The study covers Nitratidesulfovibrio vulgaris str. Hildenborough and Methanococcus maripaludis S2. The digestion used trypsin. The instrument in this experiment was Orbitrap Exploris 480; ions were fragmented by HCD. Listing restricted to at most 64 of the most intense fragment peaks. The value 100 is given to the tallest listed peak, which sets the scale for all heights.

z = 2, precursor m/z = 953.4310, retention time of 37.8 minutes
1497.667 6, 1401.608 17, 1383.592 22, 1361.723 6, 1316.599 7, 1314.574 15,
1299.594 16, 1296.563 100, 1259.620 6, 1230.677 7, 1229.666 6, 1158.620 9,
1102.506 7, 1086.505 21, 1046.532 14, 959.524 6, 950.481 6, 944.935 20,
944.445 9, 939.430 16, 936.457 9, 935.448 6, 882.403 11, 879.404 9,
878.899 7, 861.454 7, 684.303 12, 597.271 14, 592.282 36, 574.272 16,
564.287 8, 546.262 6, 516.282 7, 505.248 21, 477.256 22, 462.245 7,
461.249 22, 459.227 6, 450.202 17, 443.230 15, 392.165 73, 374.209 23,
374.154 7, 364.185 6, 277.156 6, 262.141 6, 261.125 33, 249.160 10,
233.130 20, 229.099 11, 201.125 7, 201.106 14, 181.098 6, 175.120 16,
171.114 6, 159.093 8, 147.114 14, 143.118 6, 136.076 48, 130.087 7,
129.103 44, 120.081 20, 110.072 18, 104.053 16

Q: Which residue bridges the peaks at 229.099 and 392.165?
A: Gap: 163.066 | Match: tyrosine (Y) | Residue mass: 163.063

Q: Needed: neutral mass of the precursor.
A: 1904.847 Da, where the mass equals 2 times (m/z − 1.00728).

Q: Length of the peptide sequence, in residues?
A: It has 17 residues.

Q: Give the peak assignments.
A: 147.114 y1 +K | 262.141 y2 +D | 450.202 y4 +GM | 597.271 y5 +F | 684.303 y6 +S | 882.403 y8 +PT | 939.430 y9 +G | 1086.505 y10 +F | 1314.574 y12 +P[Oxidation]D | 1401.608 y13 +S | 229.099 b2 +MP | 392.165 b3 +Y | 505.248 b4 +I | 592.282 b5 +S | 129.103 y1-H2O | 130.087 y1-NH3 | 1296.563 y12-H2O | 1383.592 y13-H2O | 1497.667 y14-NH3 | 878.899 y16-H2O(2+) | 879.404 y16-NH3(2+) | 374.154 b3-H2O | 574.272 b5-H2O | 201.106 a2 | 477.256 a4 | 564.287 a5 | 201.125 int IS | 233.130 int PY-CO | 249.160 int YI-CO | 261.125 int PY | 277.156 int YI | 364.185 int YIS | 374.209 int PYI | 104.053 immonium M | 120.081 immonium F | 136.076 immonium Y

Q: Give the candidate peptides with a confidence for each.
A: MPYISP[Oxidation]DFGPTSFGMDK (99%)

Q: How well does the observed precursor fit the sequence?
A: Since the calculated m/z is 953.4235, the error works out to +7.9 ppm.